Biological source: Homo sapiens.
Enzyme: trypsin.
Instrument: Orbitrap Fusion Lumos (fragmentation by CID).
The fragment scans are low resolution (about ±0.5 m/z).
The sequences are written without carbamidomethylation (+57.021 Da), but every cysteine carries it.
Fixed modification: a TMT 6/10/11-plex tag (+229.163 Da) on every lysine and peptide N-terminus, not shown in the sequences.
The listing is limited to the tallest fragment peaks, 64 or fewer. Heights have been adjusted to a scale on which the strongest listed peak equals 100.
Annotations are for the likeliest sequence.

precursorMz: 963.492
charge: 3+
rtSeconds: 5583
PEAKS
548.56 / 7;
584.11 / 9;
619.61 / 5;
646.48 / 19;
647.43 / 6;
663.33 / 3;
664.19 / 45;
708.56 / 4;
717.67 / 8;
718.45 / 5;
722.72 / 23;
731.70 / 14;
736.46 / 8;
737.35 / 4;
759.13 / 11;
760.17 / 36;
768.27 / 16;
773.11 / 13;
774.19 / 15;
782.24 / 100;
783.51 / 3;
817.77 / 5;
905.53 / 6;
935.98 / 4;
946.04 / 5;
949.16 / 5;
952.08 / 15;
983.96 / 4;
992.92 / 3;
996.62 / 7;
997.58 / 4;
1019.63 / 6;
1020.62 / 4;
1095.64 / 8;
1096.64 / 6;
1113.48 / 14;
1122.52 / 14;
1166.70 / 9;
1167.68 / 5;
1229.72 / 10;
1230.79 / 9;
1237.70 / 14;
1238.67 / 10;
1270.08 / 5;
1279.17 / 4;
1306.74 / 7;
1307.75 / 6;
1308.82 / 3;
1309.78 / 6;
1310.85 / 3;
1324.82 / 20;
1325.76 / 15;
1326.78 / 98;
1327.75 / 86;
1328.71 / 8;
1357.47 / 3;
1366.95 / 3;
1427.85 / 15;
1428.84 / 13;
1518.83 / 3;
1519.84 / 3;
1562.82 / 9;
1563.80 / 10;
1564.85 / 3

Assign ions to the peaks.
mz,ion
646.48,y(6)
905.53,y(9)
1229.72,y(12)
1326.78,y(13)
664.19,y(13)++
1427.85,y(14)
736.46,b(6)
996.62,b(8)
1095.64,b(9)
1166.70,b(10)
584.11,b(10)++
1237.70,b(11)
1324.82,b(12)
731.70,b(13)++
1562.82,b(14)
782.24,b(14)++
1122.52,b(21)++
1309.78,y(13)-NH3
774.19,y(15)-H2O++
1306.74,b(12)-H2O
722.72,b(13)-H2O++
773.11,b(14)-H2O++
647.43,y(6) 13C
737.35,b(6) 13C
997.58,b(8) 13C
1096.64,b(9) 13C
1167.68,b(10) 13C
1230.79,y(12) 13C
1238.67,b(11) 13C
1307.75,b(12)-H2O 13C
1310.85,y(13)-NH3 13C
1325.76,b(12) 13C
1327.75,y(13) 13C
1428.84,y(14) 13C
1563.80,b(14) 13C

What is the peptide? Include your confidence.
GSTSSSPYVAASHTPPINGSDSILGTR [0.99]